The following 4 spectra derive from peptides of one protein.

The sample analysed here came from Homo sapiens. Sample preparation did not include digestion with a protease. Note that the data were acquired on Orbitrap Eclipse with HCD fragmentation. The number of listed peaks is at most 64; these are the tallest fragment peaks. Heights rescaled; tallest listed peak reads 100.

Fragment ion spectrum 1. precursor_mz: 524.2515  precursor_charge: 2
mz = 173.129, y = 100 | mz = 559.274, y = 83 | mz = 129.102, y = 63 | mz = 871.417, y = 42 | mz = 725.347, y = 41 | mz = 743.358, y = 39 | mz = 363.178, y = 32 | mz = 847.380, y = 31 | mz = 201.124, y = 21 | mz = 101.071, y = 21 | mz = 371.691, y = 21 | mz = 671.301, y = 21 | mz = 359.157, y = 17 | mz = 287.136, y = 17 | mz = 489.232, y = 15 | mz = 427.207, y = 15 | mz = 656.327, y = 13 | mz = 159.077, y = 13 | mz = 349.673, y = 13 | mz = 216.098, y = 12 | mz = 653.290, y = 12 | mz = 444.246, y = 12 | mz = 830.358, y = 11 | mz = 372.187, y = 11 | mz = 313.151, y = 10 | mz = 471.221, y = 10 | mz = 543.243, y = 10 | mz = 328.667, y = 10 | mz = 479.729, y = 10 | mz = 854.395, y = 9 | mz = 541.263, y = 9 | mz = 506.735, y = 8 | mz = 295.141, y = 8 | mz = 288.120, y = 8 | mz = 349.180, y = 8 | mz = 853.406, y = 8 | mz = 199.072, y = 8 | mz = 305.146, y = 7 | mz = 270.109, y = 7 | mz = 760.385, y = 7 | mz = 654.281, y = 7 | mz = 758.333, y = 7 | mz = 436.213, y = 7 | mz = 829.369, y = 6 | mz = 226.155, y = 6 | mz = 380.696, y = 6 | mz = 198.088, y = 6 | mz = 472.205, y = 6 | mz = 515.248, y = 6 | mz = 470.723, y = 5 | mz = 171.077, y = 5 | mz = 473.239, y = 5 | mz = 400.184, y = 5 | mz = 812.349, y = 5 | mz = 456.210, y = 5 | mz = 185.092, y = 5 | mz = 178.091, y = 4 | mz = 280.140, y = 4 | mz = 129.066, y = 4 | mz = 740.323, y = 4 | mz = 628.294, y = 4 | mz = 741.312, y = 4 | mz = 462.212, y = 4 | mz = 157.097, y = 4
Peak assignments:
305.146,y3 +QSA
489.232,y5 +PS
847.380,y8 +KDD
201.124,b2 +SL
444.246,b4 +KD
559.274,b5 +D
280.140,b5(2+)
656.327,b6 +P
328.667,b6(2+)
743.358,b7 +S
372.187,b7(2+)
871.417,b8 +Q
436.213,b8(2+)
479.729,b9(2+) +S
159.077,y2-H2O
287.136,y3-H2O
288.120,y3-NH3
471.221,y5-H2O
472.205,y5-NH3
829.369,y8-H2O
830.358,y8-NH3
541.263,b5-H2O
725.347,b7-H2O
363.178,b7-H2O(2+)
853.406,b8-H2O
854.395,b8-NH3
427.207,b8-H2O(2+)
470.723,b9-H2O(2+)
173.129,a2
515.248,p-H2O(2+)
157.097,int. PS-CO
185.092,int. PS
198.088,int. SQ-H2O
216.098,int. SQ
295.141,int. PSQ-H2O
313.151,int. PSQ
359.157,int. KDD
400.184,int. PSQS
456.210,int. KDDP
101.071,Imm-Q
Peptide call: SLKDDPSQSA 0.99

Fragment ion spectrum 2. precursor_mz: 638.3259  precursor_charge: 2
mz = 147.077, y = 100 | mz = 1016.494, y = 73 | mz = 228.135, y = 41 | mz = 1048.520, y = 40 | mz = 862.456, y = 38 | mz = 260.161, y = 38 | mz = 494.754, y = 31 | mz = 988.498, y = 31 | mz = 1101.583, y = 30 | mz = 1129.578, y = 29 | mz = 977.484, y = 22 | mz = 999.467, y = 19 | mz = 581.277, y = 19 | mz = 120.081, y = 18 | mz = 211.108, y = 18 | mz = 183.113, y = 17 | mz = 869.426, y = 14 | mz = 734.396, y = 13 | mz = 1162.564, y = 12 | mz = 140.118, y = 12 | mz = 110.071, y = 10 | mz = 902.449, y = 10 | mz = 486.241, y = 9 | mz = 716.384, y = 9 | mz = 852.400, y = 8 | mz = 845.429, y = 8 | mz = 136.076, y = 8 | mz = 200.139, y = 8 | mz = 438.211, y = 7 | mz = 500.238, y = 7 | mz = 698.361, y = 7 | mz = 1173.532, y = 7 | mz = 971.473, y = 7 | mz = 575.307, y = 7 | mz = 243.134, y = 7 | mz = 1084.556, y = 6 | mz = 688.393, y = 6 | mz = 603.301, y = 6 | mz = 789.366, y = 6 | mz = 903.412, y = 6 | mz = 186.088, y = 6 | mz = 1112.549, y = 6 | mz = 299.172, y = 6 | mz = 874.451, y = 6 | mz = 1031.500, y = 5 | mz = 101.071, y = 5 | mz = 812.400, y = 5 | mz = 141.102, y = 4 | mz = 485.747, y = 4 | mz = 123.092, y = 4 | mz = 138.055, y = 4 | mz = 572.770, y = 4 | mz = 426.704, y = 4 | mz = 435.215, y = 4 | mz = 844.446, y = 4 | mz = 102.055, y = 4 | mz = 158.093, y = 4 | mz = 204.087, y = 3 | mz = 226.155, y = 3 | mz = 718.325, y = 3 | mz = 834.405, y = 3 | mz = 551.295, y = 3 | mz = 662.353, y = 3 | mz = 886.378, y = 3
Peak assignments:
147.077,y1 +Q
260.161,y2 +I
734.396,y6
862.456,y7 +Q
977.484,y8 +D
1048.520,y9 +A
1162.564,y10 +N
228.135,b2 +LN
299.172,b3 +A
698.361,b6 +DQR
812.400,b7 +N
869.426,b8 +G
435.215,b8(2+)
1016.494,b9 +F
1129.578,b10 +I
243.134,y2-NH3
845.429,y7-NH3
1031.500,y9-NH3
211.108,b2-NH3
852.400,b8-NH3
426.704,b8-NH3(2+)
999.467,b9-NH3
500.238,b9-NH3(2+)
1112.549,b10-NH3
200.139,a2
988.498,a9
1101.583,a10
158.093,int. NA-CO
186.088,int. NA
101.071,Imm-Q
120.081,Imm-F
Peptide call: LNADQRNGFIQ 0.99

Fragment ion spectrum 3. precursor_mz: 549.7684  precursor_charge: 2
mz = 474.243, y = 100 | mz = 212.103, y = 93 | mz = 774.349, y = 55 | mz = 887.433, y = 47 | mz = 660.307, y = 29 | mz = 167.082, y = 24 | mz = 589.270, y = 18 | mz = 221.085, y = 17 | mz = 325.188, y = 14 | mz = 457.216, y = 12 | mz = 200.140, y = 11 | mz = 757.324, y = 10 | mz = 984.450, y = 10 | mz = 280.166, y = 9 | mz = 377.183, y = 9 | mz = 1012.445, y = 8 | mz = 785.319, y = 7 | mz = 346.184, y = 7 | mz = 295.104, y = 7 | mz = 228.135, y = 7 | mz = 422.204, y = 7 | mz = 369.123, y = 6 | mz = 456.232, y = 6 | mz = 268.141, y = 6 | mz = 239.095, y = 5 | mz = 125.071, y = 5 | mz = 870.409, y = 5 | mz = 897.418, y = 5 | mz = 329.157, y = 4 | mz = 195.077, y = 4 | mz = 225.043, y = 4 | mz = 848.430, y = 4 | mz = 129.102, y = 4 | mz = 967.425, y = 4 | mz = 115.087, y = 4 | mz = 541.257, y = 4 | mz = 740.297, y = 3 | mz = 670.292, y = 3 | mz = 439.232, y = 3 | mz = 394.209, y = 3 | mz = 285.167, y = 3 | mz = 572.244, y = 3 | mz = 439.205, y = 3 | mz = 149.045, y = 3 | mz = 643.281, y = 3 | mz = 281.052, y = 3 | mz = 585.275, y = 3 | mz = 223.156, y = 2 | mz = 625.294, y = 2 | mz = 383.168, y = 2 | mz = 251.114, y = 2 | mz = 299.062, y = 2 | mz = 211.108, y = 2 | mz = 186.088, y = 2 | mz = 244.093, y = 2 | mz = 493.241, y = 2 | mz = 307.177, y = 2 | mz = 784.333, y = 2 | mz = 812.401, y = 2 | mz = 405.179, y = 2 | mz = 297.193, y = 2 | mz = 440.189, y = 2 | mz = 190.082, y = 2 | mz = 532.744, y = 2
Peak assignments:
190.082,y2 +NG
346.184,y3 +R
474.243,y4 +Q
589.270,y5 +D
660.307,y6 +A
774.349,y7 +N
887.433,y8 +L
212.103,b2 +PN
325.188,b3 +L
439.232,b4 +N
625.294,b6 +AD
329.157,y3-NH3
456.232,y4-H2O
457.216,y4-NH3
572.244,y5-NH3
643.281,y6-NH3
757.324,y7-NH3
870.409,y8-NH3
984.450,y9-NH3
195.077,b2-NH3
307.177,b3-H2O
422.204,b4-NH3
493.241,b5-NH3
297.193,a3
541.257,p-NH3(2+)
186.088,int. NA
200.140,int. NL-CO
228.135,int. NL
244.093,int. DQ
285.167,int. QR
Peptide call: PNLNADQRNG 0.99

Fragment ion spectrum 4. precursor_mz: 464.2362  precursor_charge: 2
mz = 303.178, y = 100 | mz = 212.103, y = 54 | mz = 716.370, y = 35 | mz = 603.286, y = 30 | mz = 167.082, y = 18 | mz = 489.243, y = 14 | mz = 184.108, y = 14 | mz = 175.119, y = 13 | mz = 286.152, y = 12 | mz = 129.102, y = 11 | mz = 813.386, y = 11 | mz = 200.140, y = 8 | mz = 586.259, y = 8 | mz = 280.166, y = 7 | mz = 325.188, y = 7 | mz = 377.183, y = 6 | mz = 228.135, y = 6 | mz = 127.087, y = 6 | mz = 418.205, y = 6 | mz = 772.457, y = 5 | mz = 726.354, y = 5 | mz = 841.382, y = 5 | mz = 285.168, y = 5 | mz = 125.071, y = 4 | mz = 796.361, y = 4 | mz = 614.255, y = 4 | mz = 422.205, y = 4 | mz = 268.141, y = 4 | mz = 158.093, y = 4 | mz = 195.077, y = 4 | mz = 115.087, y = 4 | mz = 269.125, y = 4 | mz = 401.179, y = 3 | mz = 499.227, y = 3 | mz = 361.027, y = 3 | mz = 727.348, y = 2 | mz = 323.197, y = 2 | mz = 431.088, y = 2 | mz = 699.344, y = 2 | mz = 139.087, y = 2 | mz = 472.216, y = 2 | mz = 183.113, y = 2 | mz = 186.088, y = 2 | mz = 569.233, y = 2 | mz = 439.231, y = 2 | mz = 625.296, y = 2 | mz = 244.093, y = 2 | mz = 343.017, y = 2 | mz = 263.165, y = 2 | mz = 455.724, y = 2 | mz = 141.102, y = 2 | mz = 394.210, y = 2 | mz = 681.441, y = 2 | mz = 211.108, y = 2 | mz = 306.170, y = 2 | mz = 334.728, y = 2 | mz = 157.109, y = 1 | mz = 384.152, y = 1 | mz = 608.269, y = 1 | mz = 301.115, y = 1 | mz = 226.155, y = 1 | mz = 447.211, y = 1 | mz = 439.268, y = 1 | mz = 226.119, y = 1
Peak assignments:
175.119,y1 +R
303.178,y2 +Q
418.205,y3 +D
489.243,y4 +A
603.286,y5 +N
716.370,y6 +L
212.103,b2 +PN
325.188,b3 +L
439.231,b4 +N
625.296,b6 +AD
157.109,y1-H2O
158.093,y1-NH3
285.168,y2-H2O
286.152,y2-NH3
401.179,y3-NH3
472.216,y4-NH3
586.259,y5-NH3
699.344,y6-NH3
813.386,y7-NH3
195.077,b2-NH3
422.205,b4-NH3
608.269,b6-NH3
184.108,a2
455.724,p-NH3(2+)
186.088,int. NA
200.140,int. NL-CO
228.135,int. NL
244.093,int. DQ
301.115,int. NAD
Peptide call: PNLNADQR 0.99

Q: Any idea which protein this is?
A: Immunoglobulin G-binding protein A (spa, P38507, Staphylococcus aureus).

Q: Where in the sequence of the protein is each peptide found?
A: PNLNADQR (54-61), PNLNADQRNG (54-63), LNADQRNGFIQ (56-66), SLKDDPSQSA (67-76).

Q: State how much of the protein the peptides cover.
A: 5%, that is 23 of 508 residues.